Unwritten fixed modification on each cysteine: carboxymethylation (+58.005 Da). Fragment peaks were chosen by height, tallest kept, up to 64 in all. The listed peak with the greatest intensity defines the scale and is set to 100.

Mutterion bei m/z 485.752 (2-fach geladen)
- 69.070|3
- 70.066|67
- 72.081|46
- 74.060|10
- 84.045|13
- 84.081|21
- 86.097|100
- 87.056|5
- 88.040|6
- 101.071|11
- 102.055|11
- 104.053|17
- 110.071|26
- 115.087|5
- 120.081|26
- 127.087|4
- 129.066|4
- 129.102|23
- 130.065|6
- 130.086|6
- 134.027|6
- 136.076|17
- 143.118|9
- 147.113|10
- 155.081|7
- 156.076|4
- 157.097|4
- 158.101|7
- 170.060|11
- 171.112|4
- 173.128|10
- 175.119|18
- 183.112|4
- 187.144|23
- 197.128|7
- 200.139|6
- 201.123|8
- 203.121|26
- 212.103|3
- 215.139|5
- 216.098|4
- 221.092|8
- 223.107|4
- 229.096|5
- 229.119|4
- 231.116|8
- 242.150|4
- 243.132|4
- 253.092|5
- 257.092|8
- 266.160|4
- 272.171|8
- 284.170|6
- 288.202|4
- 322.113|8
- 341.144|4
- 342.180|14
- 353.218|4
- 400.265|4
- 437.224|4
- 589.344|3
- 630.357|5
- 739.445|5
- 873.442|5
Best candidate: PGGETEKPR (90%)
Modified residues: none; Theoretical neutral mass: 969.4880 Da; Intensity explained: 25%; Bond coverage: 7 of 8; Measured neutral mass: 969.489 Da
Peak annotations:
y1	175.119
y2	272.171
y3	400.265
y5	630.357
y8	873.442
y8^2	437.224
b2	155.081
b3	212.103
b4	341.144
a2	127.087
imm(P)	70.066
imm(T)	74.060
imm(E-18)	84.045
imm(K-17)	84.081
imm(E)	102.055

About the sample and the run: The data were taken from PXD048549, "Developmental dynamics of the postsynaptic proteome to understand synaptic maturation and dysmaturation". Species in the dataset: Callithrix jacchus and Mus musculus. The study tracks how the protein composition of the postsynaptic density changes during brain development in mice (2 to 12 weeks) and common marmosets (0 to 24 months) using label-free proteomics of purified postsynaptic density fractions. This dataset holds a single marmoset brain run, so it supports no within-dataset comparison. Proteolysis was carried out with trypsin. Precursors were fragmented using HCD; instrument: Q Exactive HF-X.